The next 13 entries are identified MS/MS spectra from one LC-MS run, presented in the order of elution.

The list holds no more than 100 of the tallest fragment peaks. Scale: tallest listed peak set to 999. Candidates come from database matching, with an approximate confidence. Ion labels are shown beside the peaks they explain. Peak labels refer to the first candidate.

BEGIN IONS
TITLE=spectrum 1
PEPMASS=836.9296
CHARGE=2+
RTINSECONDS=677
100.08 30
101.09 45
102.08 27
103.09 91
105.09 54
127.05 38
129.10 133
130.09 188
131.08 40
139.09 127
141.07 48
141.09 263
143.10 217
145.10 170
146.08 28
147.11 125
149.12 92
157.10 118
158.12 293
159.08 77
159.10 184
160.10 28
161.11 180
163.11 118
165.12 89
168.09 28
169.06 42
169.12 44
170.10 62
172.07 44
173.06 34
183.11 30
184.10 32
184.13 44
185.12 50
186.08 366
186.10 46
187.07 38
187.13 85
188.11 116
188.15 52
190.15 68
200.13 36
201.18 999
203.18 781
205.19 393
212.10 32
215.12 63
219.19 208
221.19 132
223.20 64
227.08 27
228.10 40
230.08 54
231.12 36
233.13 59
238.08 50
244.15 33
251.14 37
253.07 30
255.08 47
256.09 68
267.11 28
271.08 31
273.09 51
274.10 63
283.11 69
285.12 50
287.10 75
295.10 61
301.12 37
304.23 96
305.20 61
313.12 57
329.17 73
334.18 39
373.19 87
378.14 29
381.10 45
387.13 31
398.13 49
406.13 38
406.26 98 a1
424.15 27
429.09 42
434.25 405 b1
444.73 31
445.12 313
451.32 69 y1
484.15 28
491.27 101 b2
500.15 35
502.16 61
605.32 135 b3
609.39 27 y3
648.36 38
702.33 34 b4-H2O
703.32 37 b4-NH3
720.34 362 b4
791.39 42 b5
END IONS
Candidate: (itraq8)-EGNDATGDGTK(itraq8)
Posterior probability: 90%
Modified residues: an iTRAQ 8-plex tag on the N-terminus and an iTRAQ 8-plex tag on K11
Molecular formula: C54[13C]14H113N19[15N]2O27
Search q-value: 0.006
Precursor neutral mass: 1671.845 Da

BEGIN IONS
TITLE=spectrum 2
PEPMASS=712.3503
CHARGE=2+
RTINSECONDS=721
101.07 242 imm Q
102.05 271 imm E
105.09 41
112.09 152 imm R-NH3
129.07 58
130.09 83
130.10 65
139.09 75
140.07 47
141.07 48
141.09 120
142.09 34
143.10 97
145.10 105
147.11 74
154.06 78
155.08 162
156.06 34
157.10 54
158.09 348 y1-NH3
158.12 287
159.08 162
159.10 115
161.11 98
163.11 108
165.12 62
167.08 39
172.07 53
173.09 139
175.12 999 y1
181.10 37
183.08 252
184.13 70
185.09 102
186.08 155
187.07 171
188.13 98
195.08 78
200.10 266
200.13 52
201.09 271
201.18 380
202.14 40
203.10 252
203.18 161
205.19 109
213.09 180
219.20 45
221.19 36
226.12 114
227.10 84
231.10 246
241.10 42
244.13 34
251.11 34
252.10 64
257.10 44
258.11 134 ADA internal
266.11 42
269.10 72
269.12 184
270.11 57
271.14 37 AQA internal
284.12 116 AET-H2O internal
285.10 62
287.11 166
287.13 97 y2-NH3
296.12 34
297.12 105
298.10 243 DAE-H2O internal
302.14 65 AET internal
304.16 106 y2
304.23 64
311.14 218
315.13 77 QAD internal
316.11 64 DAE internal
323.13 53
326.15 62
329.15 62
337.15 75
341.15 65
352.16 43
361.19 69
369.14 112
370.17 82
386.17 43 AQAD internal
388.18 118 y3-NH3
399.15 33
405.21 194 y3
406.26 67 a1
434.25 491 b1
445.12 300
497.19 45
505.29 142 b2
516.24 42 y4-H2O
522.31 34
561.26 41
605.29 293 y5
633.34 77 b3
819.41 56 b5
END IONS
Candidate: (itraq8)-EAQADAETER
Posterior probability: 99%
Modified residues: an iTRAQ 8-plex tag on the N-terminus
Molecular formula: C50[13C]7H94N17[15N]O24
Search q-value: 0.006
Precursor neutral mass: 1422.686 Da

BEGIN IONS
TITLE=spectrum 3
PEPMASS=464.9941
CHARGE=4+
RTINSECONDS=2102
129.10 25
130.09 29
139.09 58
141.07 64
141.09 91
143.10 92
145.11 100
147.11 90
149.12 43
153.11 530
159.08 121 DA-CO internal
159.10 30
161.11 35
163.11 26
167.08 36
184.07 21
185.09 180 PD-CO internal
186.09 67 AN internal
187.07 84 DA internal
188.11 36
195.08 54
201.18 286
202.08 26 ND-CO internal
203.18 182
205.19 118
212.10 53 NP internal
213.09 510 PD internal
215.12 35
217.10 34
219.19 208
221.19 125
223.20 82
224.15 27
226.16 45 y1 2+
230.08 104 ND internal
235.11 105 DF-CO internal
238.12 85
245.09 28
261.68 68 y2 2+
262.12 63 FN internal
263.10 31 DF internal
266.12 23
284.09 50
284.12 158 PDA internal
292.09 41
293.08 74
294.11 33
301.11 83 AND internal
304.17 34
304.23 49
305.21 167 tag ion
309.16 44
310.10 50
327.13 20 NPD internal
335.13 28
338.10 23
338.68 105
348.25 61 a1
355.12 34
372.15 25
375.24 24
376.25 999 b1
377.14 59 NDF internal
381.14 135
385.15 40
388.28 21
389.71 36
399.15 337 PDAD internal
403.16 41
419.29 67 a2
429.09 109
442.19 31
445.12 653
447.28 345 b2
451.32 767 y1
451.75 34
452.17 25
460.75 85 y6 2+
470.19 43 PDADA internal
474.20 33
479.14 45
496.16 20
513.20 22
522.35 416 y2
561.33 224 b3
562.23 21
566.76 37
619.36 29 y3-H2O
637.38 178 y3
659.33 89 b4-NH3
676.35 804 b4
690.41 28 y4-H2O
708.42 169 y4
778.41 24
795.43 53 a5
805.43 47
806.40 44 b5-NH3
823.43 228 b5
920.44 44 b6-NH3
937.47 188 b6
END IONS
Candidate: (itraq8)-AANDFNPDADAK(itraq8)
Posterior probability: 99%
Modified residues: an iTRAQ 8-plex tag on the N-terminus and an iTRAQ 8-plex tag on K12
Molecular formula: C66[13C]14H125N21[15N]2O27
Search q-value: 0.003
Precursor neutral mass: 1855.947 Da

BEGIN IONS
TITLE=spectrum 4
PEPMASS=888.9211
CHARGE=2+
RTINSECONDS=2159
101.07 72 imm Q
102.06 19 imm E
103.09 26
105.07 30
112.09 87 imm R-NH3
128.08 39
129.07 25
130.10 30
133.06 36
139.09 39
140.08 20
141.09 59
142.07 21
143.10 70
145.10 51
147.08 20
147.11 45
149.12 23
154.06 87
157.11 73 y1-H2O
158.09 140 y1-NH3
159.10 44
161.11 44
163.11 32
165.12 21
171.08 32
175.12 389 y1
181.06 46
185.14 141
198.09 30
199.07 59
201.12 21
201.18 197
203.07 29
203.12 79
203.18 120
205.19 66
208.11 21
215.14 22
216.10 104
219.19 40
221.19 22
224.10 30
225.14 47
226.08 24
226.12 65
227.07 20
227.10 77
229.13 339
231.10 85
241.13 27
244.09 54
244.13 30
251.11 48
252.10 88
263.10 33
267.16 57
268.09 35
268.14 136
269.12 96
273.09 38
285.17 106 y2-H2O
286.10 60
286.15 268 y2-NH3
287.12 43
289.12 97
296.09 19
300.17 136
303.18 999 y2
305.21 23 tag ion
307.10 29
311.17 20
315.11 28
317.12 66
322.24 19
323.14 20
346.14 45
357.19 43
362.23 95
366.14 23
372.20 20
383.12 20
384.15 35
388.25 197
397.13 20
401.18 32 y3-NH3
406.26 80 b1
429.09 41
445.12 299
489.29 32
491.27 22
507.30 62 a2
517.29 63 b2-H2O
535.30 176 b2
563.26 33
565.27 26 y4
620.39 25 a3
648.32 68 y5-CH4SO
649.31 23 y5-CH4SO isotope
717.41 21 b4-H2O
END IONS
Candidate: (itraq8)-TELSQSDM(ox)FDQR
Posterior probability: 90%
Modified residues: an iTRAQ 8-plex tag on the N-terminus and oxidation on M8
Molecular formula: C66[13C]7H117N20[15N]O28S
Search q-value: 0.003
Precursor neutral mass: 1775.828 Da

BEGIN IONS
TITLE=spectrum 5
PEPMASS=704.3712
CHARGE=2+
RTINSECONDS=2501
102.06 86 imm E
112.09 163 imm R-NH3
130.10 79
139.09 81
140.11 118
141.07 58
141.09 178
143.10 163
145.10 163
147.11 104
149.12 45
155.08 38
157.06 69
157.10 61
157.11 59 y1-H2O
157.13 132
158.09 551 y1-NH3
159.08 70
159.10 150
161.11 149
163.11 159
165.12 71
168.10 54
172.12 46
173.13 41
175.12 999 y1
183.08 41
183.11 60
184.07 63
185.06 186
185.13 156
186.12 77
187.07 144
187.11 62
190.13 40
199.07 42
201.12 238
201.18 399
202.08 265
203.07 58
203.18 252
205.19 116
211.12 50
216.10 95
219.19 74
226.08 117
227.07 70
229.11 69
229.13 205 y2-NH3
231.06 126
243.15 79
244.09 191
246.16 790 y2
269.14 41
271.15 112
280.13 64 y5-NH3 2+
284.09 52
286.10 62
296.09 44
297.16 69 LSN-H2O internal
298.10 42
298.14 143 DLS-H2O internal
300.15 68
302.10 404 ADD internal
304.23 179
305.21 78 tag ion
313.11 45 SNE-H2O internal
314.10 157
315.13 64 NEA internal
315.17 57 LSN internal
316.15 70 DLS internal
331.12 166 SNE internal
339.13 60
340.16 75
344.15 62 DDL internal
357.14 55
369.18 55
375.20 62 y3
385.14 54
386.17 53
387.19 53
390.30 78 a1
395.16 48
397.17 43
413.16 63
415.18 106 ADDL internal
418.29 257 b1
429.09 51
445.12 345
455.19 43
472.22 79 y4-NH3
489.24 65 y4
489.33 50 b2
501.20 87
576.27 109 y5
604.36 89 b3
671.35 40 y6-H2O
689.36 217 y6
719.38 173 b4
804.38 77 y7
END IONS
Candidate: (itraq8)-LADDLSNEAR
Posterior probability: 99%
Modified residues: an iTRAQ 8-plex tag on the N-terminus
Molecular formula: C51[13C]7H98N17[15N]O22
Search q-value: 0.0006
Precursor neutral mass: 1406.728 Da

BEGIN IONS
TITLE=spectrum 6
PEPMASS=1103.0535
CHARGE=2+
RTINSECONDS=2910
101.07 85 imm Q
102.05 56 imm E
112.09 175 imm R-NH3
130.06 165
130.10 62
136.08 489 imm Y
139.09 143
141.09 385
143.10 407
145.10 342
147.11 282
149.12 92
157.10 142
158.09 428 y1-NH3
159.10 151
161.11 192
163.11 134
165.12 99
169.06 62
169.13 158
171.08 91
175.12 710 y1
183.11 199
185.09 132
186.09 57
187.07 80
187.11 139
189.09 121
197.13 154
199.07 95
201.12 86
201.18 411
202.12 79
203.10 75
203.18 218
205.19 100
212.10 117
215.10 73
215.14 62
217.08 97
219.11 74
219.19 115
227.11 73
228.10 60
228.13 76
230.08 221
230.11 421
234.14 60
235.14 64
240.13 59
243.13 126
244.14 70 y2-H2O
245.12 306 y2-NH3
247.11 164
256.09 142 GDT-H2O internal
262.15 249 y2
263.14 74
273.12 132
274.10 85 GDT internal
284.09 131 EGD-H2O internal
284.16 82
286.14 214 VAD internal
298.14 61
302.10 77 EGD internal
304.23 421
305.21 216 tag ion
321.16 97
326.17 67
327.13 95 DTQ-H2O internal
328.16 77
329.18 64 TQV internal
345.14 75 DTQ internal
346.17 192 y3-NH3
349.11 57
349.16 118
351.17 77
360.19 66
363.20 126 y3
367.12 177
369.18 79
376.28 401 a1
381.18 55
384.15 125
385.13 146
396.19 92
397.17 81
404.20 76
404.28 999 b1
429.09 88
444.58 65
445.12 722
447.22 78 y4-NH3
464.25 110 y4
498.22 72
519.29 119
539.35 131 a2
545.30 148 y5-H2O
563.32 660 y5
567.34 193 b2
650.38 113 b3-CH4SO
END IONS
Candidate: (itraq8)-VYM(ox)LEGDTQVADVTTSR
Posterior probability: 90%
Modified residues: an iTRAQ 8-plex tag on the N-terminus and oxidation on M3
Molecular formula: C86[13C]7H153N24[15N]O34S
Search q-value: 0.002
Precursor neutral mass: 2204.092 Da

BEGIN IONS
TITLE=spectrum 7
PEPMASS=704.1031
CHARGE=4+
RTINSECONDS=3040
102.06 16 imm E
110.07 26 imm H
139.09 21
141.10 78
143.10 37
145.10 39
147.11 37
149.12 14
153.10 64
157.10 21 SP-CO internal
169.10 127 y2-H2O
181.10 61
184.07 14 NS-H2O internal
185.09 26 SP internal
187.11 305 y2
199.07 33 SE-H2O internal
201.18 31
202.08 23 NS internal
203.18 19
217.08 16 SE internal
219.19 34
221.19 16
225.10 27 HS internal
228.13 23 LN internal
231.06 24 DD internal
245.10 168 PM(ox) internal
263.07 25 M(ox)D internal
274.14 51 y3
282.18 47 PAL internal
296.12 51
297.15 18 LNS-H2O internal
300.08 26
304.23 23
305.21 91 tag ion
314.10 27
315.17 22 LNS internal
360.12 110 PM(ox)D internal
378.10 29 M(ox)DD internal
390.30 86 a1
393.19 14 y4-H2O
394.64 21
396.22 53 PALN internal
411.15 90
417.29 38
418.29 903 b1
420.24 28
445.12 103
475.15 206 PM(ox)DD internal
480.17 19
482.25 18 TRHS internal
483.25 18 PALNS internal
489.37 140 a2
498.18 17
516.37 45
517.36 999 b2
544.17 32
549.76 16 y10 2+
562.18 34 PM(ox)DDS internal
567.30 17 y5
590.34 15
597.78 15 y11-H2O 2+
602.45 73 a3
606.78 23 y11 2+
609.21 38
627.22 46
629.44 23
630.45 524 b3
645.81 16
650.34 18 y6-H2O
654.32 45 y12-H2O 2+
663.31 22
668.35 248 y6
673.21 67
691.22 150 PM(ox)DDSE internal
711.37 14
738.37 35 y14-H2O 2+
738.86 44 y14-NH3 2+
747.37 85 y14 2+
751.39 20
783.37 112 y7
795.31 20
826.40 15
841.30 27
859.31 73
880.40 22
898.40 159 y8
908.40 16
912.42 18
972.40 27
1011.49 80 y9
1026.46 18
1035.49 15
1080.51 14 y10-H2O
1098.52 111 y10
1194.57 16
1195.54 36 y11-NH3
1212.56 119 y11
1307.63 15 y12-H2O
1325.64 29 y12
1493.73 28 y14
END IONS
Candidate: (itraq8)-LVLPM(ox)DDSEPALNSLDDTRHSPA
Posterior probability: 99%
Modified residues: an iTRAQ 8-plex tag on the N-terminus and oxidation on M5
Molecular formula: C112[13C]7H193N32[15N]O43S
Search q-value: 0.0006
Precursor neutral mass: 2812.383 Da

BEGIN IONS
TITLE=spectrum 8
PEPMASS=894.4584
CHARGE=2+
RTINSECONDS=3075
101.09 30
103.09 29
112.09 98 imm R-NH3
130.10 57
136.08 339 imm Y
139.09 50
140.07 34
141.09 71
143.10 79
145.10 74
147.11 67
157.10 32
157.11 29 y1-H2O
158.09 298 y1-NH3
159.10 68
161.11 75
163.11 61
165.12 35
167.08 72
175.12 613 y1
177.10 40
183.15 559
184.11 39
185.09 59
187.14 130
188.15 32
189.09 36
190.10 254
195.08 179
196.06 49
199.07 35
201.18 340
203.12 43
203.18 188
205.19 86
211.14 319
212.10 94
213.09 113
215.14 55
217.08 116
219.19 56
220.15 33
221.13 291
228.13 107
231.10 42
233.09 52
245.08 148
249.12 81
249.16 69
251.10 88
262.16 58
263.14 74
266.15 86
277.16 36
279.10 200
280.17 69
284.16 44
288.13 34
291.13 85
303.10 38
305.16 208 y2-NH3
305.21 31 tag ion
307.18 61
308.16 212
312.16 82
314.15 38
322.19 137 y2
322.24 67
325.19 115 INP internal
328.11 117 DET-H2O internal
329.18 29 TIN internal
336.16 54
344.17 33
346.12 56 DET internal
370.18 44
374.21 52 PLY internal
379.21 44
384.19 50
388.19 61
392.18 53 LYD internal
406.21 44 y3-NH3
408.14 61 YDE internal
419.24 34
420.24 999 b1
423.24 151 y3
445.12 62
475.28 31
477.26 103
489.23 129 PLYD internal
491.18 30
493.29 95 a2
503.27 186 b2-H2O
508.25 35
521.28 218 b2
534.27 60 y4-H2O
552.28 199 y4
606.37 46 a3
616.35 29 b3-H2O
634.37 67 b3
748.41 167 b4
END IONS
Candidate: (itraq8)-DTINPLYDETFR
Posterior probability: 99%
Modified residues: an iTRAQ 8-plex tag on the N-terminus
Molecular formula: C73[13C]7H122N19[15N]O26
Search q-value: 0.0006
Precursor neutral mass: 1786.902 Da

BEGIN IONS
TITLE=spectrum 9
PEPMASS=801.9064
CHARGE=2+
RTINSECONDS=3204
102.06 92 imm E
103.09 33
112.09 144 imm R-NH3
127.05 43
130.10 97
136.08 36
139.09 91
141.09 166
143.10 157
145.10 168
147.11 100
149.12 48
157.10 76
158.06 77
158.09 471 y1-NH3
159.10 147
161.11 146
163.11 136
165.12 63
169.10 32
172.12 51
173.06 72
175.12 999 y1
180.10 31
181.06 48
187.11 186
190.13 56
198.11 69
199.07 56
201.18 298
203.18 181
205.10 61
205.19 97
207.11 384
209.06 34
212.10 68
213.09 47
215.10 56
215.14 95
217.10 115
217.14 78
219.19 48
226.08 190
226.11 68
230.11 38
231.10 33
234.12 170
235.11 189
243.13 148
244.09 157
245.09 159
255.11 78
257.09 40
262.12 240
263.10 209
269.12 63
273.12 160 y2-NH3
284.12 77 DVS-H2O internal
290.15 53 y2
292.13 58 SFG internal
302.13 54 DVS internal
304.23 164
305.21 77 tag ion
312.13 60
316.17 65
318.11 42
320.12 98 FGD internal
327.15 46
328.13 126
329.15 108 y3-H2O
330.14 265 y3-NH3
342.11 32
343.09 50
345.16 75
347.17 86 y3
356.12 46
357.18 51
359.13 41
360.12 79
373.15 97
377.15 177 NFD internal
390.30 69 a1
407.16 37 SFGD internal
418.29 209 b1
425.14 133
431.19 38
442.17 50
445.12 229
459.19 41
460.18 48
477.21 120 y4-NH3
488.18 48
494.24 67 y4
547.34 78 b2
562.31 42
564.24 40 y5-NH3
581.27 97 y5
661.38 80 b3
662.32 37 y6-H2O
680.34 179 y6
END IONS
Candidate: (itraq8)-IENFDVSFGDR
Posterior probability: 99%
Modified residues: an iTRAQ 8-plex tag on the N-terminus
Molecular formula: C64[13C]7H107N18[15N]O23
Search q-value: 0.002
Precursor neutral mass: 1601.798 Da

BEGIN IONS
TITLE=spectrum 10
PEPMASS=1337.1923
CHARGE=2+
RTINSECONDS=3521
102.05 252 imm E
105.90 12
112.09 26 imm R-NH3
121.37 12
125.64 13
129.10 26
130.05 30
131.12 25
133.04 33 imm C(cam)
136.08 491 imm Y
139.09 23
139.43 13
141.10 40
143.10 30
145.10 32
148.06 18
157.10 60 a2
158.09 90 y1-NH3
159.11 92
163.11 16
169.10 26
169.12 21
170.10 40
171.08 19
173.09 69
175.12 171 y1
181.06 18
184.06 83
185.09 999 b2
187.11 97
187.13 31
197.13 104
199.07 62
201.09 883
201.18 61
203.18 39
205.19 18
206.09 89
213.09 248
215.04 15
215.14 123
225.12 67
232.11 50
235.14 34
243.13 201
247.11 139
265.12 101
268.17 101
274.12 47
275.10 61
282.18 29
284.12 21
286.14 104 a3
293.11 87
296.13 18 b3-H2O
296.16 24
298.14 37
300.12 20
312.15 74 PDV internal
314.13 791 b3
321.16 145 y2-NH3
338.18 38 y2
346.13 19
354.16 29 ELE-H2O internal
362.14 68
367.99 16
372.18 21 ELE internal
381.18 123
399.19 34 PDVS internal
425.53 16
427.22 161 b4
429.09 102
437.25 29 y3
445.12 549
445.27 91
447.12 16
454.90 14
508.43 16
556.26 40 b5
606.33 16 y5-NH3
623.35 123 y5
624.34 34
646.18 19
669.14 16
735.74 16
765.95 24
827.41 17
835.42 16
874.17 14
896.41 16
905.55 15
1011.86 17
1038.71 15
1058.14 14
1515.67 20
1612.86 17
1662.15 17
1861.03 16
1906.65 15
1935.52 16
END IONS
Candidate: (ac)-AAELEYESVLC(cam)VK(itraq8)PDVSVYR
Posterior probability: 90%
Modified residues: acetylation on the N-terminus, carbamidomethylation on C11 and an iTRAQ 8-plex tag on K13
Molecular formula: C112[13C]7H189N28[15N]O38S
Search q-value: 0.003
Precursor neutral mass: 2672.370 Da

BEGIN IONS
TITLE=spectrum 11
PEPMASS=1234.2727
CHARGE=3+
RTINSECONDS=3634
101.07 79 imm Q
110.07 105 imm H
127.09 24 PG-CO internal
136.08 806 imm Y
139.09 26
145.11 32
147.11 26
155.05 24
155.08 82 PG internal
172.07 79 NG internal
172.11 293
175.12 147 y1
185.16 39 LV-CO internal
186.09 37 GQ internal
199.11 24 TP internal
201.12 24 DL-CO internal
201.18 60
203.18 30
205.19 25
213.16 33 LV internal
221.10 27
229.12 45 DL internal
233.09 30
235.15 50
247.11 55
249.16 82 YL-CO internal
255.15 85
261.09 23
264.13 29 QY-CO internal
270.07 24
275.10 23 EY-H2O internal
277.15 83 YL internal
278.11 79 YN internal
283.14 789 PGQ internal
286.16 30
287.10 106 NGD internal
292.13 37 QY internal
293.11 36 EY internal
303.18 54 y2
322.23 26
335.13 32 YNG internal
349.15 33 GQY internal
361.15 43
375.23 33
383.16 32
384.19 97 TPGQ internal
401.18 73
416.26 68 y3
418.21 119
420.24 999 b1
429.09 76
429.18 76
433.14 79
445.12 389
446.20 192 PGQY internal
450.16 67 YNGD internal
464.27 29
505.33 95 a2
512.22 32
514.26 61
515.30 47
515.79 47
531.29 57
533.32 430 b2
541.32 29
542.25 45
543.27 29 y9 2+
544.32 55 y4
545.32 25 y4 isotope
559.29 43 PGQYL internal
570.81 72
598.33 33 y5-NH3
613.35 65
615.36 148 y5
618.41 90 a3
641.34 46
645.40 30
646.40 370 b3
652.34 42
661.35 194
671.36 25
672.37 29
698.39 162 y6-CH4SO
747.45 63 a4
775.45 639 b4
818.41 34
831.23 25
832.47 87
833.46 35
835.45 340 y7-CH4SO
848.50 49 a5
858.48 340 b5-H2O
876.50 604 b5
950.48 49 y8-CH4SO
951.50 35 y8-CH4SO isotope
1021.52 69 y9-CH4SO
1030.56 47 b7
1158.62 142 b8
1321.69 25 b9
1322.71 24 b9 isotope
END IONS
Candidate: (itraq8)-DLLETPGQYLVYNGDLVEYEADHM(ox)AQLQR
Posterior probability: 99%
Modified residues: an iTRAQ 8-plex tag on the N-terminus and oxidation on M24
Molecular formula: C156[13C]7H250N41[15N]O54S
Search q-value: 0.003
Precursor neutral mass: 3699.796 Da

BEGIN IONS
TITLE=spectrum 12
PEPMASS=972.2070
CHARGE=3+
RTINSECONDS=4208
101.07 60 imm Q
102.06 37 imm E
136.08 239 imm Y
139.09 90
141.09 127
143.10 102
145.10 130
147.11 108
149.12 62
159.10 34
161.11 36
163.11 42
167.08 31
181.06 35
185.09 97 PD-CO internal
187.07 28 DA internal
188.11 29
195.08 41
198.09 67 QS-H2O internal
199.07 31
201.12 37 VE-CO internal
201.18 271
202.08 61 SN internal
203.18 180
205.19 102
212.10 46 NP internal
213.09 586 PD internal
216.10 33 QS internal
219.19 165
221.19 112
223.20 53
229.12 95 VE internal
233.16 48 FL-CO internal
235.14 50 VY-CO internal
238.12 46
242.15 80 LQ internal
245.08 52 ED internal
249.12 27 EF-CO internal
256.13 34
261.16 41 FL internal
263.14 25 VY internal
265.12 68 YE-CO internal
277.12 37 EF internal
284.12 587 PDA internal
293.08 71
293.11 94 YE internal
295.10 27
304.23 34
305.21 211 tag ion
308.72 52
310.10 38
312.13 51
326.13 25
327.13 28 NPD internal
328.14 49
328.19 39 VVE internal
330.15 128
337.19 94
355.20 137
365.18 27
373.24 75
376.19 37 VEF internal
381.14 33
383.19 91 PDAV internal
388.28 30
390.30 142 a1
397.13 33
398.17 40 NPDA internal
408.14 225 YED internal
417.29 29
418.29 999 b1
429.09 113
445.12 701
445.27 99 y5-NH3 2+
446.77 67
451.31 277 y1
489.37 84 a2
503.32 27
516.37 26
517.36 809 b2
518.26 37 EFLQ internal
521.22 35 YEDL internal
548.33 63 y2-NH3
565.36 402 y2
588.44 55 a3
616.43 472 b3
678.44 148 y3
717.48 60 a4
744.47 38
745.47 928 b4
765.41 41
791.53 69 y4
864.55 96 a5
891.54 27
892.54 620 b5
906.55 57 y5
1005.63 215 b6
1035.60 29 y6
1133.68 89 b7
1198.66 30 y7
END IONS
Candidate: (itraq8)-IVVEFLQSNPDAVYEDLINK(itraq8)
Posterior probability: 99%
Modified residues: an iTRAQ 8-plex tag on the N-terminus and an iTRAQ 8-plex tag on K20
Molecular formula: C119[13C]14H212N30[15N]2O40
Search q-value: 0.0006
Precursor neutral mass: 2913.599 Da

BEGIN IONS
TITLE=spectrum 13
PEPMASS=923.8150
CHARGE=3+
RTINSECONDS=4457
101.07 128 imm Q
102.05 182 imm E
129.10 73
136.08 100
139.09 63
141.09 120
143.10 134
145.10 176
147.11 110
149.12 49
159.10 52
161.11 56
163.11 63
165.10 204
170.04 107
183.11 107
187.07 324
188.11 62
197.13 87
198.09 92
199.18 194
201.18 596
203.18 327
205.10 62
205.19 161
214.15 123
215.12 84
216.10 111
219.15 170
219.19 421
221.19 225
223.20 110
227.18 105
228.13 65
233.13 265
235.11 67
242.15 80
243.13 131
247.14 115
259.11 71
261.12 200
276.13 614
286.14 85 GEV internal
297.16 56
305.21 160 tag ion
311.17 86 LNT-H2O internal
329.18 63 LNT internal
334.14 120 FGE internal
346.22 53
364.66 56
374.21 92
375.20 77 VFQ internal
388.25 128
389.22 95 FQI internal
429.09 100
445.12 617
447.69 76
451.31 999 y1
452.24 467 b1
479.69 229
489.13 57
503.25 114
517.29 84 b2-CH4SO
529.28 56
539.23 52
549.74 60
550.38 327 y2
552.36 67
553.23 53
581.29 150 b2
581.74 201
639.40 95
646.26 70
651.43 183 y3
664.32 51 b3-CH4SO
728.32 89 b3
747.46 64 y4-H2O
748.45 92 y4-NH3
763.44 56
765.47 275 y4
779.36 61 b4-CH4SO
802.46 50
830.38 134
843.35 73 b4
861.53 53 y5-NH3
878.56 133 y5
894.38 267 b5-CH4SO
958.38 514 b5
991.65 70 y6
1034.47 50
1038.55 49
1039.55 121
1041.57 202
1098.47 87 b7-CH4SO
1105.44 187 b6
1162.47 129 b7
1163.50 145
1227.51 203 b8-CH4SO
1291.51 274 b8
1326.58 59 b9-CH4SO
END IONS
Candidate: (itraq8)-M(ox)EM(ox)DDFGEVFQIILNTVK(itraq8)
Posterior probability: 99%
Modified residues: an iTRAQ 8-plex tag on the N-terminus, oxidation on M1, oxidation on M3 and an iTRAQ 8-plex tag on K18
Molecular formula: C109[13C]14H197N27[15N]2O38S2
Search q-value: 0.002
Precursor neutral mass: 2768.423 Da

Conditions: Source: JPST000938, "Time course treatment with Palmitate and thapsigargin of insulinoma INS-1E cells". Sample: Rattus rattus. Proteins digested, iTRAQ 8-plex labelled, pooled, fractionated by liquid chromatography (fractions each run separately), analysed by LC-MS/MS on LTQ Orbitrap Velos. The sample: material: INS-1E insulinoma cells; strain: INS-1E. The sample was digested using trypsin. The instrument was LTQ Orbitrap Velos, and the fragmentation method was HCD.